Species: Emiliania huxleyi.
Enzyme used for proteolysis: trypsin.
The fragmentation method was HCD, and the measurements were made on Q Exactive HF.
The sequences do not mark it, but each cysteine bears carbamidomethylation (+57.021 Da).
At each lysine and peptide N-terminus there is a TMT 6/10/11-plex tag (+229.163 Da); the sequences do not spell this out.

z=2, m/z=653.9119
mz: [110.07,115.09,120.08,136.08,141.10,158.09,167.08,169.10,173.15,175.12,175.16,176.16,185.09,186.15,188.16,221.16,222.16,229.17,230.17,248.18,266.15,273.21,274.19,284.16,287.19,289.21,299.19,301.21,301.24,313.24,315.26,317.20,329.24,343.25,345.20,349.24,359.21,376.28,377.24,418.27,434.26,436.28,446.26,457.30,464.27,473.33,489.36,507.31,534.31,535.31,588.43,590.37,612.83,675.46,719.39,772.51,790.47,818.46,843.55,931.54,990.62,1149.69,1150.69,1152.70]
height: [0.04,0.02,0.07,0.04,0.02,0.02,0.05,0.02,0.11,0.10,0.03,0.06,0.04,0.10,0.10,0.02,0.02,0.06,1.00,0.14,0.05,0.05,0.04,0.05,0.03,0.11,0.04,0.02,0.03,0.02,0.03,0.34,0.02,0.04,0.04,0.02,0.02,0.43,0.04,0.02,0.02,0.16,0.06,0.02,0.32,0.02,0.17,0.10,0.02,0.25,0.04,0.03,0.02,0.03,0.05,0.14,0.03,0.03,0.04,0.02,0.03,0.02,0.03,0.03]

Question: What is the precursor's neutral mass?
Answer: The calculation (m/z − 1.00728) × 2 returns 1305.809 Da.

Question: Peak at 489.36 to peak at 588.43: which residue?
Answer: The residue matching the gap of 99.07 is valine (V), residue mass 99.07.

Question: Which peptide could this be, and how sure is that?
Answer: SFAPSVLK - 0.99

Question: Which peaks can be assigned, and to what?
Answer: whole tag (230.17), y1 (376.28), b1 (317.20), b2 (464.27), b3 (535.31), y2 (489.36), a2 (436.28), y5 (772.51), a1 (289.21), a3 (507.31), imm. F (120.08), b2-H2O (446.26), internal-PSV (284.16), internal-PSV-H2O (266.15), b5 (719.39), internal-PS-H2O (167.08), y3 (588.43), internal-PS (185.09), y6 (843.55), y7 (990.62), y4 (675.46), b6 (818.46), a6 (790.47), b7 (931.54), internal-AP-CO (141.10), internal-AP (169.10)

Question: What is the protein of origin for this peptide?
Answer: Uncharacterized protein (EMIHUDRAFT_215799, R1D7V8), residues 146 to 153; number of other genes with the same peptide: 1.